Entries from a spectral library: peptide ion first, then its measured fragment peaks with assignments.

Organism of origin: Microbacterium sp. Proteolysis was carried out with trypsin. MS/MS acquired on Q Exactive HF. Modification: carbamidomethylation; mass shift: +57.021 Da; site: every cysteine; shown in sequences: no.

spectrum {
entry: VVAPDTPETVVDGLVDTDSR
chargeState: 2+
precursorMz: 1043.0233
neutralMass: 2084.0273
* 169.097/3 [int AP]
* 171.149/26 [a2+]
* 175.119/9 [y1+]
* 185.092/3 [int PD-CO]
* 185.129/3
* 199.108/5 [int TP]
* 199.144/44 [b2+]
* 213.006/2
* 213.026/6
* 213.087/38 [int PD]
* 227.103/12 [int PE]
* 262.151/50 [y2+]
* 270.108/2
* 270.180/13 [b3+]
* 284.124/9 [int APD]
* 296.125/15 [int PDT-H2O]
* 296.158/3
* 310.139/3 [int TPE-H2O]
* 314.134/46 [int PDT]
* 314.171/3 [int VVD]
* 328.149/10 [int TPE]
* 367.160/4
* 385.170/16 [int APDT]
* 409.210/3
* 413.205/3
* 427.219/4 [int PETV]
* 478.225/21 [y4+]
* 526.287/4 [int PETVV]
* 540.234/8
* 565.304/3
* 583.302/3 [b6+]
* 593.252/15 [y5+]
* 623.266/3
* 641.296/8
* 692.318/15 [y6+]
* 722.339/4
* 740.342/3
* 793.385/3 [y15-H2O++]
* 805.404/3 [y7+]
* 862.425/39 [y8+]
* 911.455/3
* 977.453/25 [y9+]
* 1076.519/35 [y10+]
* 1175.588/13 [y11+]
* 1176.594/15 [y11+ isotope]
* 1276.635/10 [y12+]
* 1277.639/20
* 1406.685/9
* 1502.744/32 [y14+]
* 1503.735/100
* 1603.807/3
* 1604.792/8
* 1719.823/8
* 1816.860/22
* 1887.854/3
}
Estimated probability: 99%

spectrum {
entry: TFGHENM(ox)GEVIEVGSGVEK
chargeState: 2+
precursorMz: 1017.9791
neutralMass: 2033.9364
* 147.113/41 [y1+]
* 167.093/36 [int GH-CO]
* 194.092/13
* 195.087/12 [int GH]
* 213.099/15
* 221.127/14 [a2+]
* 258.145/55 [y2-H2O+]
* 276.155/56 [y2+]
* 301.149/11 [int VGSG]
* 302.488/14
* 324.131/12 [int GHE]
* 415.207/46 [a4+]
* 432.246/37 [y4+]
* 443.203/43 [b4+]
* 519.278/18 [y5+]
* 572.248/57 [b5+]
* 576.302/100 [y6+]
* 675.368/50 [y7+]
* 686.283/19 [b6+]
* 804.406/41 [y8+]
* 805.423/21
* 820.862/12
* 917.494/39 [y9+]
* 1118.449/15 [b10+]
* 1119.455/20 [b10+ isotope]
* 1202.605/12 [y12+]
* 1203.619/23
* 1231.529/23 [b11+]
* 1297.588/14
* 1361.581/19
* 1400.724/18
* 1460.661/22
* 1464.709/21
* 1529.742/23
* 1593.711/14
}
Estimated probability: 99%